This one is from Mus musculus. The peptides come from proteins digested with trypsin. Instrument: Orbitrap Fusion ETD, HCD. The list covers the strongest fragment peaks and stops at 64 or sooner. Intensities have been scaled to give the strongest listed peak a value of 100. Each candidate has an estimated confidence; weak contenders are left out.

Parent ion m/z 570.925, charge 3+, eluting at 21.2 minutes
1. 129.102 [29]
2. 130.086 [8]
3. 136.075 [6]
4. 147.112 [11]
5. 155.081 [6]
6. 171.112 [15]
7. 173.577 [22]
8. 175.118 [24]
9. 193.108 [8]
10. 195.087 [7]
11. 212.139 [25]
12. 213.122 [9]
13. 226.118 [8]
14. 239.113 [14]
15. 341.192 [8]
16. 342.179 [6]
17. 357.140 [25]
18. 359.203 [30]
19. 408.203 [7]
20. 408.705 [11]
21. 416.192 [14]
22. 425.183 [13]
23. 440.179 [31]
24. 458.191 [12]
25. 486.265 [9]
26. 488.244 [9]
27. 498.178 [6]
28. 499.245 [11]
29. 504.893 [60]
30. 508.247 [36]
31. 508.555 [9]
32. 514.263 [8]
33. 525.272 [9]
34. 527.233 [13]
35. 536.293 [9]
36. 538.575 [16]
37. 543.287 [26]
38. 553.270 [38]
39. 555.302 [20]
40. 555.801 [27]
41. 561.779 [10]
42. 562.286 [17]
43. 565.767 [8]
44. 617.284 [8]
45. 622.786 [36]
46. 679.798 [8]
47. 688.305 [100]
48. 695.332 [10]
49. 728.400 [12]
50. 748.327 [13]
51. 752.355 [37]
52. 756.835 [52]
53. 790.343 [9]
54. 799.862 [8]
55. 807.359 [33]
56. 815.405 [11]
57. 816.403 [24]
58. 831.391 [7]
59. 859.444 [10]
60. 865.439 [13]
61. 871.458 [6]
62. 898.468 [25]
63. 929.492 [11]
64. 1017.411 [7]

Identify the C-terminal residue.
Residue: arginine (R).

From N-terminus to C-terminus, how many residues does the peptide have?
14 residues.

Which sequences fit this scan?
  PTHMNDQNREEPSR (secure)

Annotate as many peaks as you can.
* 171.11 = a(2)+
* 175.12 = y(1)+
* 341.19 = y(3)-H2O+
* 342.18 = y(3)-NH3+
* 359.20 = y(3)+
* 488.24 = y(4)+
* 498.18 = internal HMND
* 499.25 = y(8)-H2O++
* 504.89 = y(12)+++
* 508.25 = y(8)++
* 538.58 = y(13)+++
* 565.77 = y(9)++
* 617.28 = y(5)+
* 622.79 = y(10)++
* 679.80 = y(11)-NH3++
* 688.31 = y(11)++
* 748.33 = y(12)-NH3++
* 756.84 = y(12)++
* 807.36 = y(13)++